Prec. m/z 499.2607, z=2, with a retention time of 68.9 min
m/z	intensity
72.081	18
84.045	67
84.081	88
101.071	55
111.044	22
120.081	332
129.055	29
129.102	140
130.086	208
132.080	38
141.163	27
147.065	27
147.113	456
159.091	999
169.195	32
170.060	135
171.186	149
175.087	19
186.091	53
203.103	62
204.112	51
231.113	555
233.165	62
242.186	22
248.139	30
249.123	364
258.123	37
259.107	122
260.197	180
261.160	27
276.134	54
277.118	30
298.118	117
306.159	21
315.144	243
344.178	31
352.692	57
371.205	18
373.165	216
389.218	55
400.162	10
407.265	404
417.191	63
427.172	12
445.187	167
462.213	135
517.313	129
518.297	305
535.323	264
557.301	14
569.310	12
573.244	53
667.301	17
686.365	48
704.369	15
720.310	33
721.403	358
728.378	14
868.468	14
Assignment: EFWQFLK
P(correct): 99%
PTMs: none
Calculated mass: 996.5069 Da
Matched intensity: 75%
Bonds covered: 6 of 6
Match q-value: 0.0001
Protein match: Uncharacterized protein (SMACR_06020, A0A8S8ZFK3)
Position in protein: 145-151
Taxon: Sordaria macrospora
Peak annotations: immonium E-H2O (84.045), immonium K-NH3 (84.081), immonium Q (101.071), immonium F (120.081), y1-H2O (129.102), y1-NH3 (130.086), y1 (147.113), immonium W (159.091), int FL-CO (233.165), y2-H2O (242.186), int QF-CO (248.139), a2 (249.123), b2-H2O (259.107), y2 (260.197), int FL (261.160), int QF (276.134), b2 (277.118), int WQ (315.144), y5-NH3²⁺ (352.692), int QFL (389.218), y3 (407.265), b3-H2O (445.187), int FWQ (462.213), y4-H2O (517.313), y4-NH3 (518.297), y4 (535.323), b4-H2O (573.244), y5-NH3 (704.369), b5-H2O (720.310), y5 (721.403), y6 (868.468)

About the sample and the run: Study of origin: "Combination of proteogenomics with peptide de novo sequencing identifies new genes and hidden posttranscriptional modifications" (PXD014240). Species: Sordaria macrospora. The sample: strain: R19027 (wild type); genotype: wild type; genome: PRJNA391581; material: mycelium; time: 7 days; medium: BMM liquid medium; method: trypsin digestion, pH 8. Protease used: trypsin.